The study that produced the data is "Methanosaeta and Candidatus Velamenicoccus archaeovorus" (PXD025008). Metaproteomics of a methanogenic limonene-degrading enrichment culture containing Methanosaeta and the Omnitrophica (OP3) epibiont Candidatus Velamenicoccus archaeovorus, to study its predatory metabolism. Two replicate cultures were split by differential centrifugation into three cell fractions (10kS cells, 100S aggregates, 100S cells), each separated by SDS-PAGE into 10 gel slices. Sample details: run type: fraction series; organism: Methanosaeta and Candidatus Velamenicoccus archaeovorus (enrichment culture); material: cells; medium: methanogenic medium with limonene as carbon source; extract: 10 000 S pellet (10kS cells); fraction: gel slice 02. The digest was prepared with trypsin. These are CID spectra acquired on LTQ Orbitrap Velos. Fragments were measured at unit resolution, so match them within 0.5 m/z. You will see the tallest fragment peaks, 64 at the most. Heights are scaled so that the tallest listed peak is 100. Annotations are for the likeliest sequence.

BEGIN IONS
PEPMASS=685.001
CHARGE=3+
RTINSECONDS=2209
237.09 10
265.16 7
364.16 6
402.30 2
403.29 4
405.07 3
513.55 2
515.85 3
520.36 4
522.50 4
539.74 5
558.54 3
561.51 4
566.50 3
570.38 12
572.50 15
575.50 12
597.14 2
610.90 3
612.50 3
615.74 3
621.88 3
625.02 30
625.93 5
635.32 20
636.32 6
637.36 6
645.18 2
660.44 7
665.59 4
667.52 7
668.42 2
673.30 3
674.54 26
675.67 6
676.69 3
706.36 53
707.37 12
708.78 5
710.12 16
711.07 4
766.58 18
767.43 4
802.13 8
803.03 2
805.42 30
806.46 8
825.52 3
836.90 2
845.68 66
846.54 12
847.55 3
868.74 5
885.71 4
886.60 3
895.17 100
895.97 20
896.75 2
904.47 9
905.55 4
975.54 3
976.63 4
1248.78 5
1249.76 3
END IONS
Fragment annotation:
520.36,y6
635.32,y7
706.36,y8
805.42,y9
403.29,y9++
904.47,y10
539.74,y11++
766.58,y15++
802.13,y16++
845.68,y17++
895.17,y18++
976.63,y19++
265.16,b2
364.16,b3
637.36,b6
975.54,b9
575.50,b10++
1248.78,b11
625.02,b11++
674.54,b12++
710.12,b13++
237.09,a2
636.32,y7 isotope
707.37,y8 isotope
806.46,y9 isotope
905.55,y10 isotope
1249.76,b11 isotope
Peptide call: TYVSADKPIC[+71.0371]VVADDSGGGK (secure, 99%)
Modified residues: propionamide on C10
Share of listed intensity explained: 73%
Backbone bonds with an ion: 12 of 19